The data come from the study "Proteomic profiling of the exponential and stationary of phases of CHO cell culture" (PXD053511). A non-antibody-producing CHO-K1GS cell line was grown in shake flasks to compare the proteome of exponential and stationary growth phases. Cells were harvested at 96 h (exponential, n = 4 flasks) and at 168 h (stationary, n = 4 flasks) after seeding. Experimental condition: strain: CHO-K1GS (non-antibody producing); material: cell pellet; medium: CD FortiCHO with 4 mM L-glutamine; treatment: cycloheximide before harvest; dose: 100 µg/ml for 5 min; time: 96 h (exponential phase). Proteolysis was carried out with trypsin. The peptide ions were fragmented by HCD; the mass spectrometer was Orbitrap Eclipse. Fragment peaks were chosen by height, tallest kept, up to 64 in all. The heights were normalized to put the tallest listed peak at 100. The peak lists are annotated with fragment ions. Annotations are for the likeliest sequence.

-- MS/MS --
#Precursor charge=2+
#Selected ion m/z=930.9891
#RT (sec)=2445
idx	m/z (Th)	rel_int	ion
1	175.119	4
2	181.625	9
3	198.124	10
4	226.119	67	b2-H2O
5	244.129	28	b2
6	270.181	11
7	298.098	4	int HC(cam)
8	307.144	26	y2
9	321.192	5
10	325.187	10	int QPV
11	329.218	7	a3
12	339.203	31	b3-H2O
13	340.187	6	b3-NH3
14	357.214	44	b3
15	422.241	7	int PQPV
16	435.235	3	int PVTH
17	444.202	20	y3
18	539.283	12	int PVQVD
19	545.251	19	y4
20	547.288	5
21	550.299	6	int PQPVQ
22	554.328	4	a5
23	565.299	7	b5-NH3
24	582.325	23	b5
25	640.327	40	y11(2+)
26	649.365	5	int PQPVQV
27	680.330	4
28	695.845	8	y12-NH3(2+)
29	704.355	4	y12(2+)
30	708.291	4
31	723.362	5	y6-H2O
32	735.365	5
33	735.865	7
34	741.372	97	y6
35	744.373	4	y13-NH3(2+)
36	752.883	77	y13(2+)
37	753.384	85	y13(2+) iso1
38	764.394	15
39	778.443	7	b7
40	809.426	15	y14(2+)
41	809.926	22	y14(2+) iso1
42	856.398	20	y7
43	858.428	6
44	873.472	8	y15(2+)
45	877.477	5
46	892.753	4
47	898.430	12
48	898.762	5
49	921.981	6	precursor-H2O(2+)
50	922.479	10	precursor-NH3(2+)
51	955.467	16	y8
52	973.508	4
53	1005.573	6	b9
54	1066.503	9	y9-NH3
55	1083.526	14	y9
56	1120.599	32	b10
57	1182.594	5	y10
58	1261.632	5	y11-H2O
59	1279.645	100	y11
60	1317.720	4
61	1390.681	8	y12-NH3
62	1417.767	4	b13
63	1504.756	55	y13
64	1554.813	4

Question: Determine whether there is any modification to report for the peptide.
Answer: Yes. Reportable: carbamidomethylation on C15.

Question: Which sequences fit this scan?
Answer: DKLPQPVQVDPVTHC(cam)K
Estimated confidence: firm

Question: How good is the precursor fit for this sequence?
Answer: Expected m/z 930.9855; deviation +3.9 ppm.

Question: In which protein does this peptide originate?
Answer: Integrin beta (Itgb1, G3HZ55), residues 677 to 692.

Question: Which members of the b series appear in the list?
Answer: b2, b3, b5, b7, b9, b10 and b13.